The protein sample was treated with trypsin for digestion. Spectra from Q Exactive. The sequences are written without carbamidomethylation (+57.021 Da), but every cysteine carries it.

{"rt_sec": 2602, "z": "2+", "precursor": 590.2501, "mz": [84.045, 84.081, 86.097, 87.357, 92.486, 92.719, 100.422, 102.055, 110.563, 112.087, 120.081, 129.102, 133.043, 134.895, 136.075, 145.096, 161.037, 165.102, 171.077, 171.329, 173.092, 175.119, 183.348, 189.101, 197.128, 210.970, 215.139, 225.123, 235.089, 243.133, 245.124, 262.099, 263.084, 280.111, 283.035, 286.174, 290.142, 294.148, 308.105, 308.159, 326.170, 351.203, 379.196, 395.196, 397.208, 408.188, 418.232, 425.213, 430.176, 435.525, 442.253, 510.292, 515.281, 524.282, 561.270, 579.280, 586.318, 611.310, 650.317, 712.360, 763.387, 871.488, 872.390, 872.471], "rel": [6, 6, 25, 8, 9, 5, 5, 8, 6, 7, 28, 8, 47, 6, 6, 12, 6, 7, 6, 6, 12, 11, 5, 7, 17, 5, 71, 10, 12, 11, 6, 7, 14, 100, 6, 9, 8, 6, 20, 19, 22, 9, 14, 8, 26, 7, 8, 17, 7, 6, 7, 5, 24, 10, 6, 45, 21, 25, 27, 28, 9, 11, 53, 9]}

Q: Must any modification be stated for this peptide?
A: No modification to report.

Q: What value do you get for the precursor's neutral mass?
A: With 1.00728 as the proton mass, (m/z − 1.00728) × 2 = 1178.486 Da.

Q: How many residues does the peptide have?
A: 9 residues in total.

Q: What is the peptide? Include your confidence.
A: CFCTSVYSR
Conf.: secure

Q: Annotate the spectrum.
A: 112.09 [Imm-R-NH3] | 120.08 [Imm-F] | 133.04 [a1] | 136.08 [Imm-Y] | 175.12 [y1] | 245.12 [y2-NH3] | 280.11 [a2] | 308.11 [b2] | 408.19 [y3-NH3] | 425.21 [y3] | 524.28 [y4] | 611.31 [y5] | 712.36 [y6] | 872.39 [y7]

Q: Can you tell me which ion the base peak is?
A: At m/z 280.111 the ion is a2, which denotes the first 2 residues (CF), charge 1+, minus CO.

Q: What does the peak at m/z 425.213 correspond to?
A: m/z 425.213, ion y3, the last 3 residues (YSR), charge 1+.

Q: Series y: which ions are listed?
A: y1, y3, y4, y5, y6 and y7.